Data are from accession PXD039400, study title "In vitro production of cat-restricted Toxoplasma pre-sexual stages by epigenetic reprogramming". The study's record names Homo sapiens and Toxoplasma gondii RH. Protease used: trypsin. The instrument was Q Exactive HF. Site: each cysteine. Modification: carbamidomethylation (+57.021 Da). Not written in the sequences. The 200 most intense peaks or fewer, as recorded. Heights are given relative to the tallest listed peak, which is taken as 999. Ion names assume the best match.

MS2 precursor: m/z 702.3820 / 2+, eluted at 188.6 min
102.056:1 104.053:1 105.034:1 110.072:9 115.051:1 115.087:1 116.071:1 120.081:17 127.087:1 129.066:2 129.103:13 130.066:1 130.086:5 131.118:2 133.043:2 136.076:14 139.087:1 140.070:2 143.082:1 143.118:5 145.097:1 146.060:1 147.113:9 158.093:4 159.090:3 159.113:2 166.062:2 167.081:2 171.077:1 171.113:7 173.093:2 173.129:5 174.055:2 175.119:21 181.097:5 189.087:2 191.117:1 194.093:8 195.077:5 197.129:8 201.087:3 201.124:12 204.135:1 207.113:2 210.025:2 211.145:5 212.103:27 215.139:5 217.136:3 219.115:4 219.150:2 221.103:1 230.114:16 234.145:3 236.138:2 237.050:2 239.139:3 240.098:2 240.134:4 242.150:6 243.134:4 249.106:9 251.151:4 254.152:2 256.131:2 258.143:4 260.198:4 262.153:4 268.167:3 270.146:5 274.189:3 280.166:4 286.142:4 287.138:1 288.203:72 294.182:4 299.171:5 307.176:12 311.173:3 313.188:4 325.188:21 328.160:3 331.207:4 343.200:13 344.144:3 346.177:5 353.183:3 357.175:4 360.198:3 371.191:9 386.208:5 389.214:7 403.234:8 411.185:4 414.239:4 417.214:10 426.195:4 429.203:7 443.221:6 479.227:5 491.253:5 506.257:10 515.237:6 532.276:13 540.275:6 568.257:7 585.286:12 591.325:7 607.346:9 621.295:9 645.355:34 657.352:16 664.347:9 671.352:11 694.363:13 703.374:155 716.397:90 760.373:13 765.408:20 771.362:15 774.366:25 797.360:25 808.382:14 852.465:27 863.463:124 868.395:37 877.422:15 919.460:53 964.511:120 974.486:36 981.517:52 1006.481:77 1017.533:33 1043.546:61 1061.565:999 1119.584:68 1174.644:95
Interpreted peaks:
175.12  y1 +R
288.20  y2 +L
403.23  y3 +D
532.28  y4 +E
645.36  y5 +L
716.40  y6 +A
863.46  y7 +F
964.51  y8 +T
1061.57  y9 +P
1174.64  y10 +I
230.11  b2 +QT
343.20  b3 +I
158.09  y1-NH3
386.21  y3-NH3
1043.55  y9-H2O
212.10  b2-H2O
325.19  b3-H2O
191.12  internal FA-CO
197.13  internal TI-H2O
211.15  internal IP
215.14  internal TI
219.12  internal FA
243.13  internal LE
346.18  internal PTF
417.21  internal PTFA
102.06  Imm-E
120.08  Imm-F
Top candidate: QTIPTFALEDLR - 0.99
Modified residues: none | Elemental formula: C63H102N16O20 | Precursor mass error: +2.7 ppm | Share of listed intensity explained: 62% | Cleavages seen: 10 of 11 | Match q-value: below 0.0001 | Protein match: Phosphoglycerate mutase family protein (BN1205_018260, A0A125YNC5) | Precursor neutral mass: 1402.749 Da | Order not shown by the fragments: Q1-T2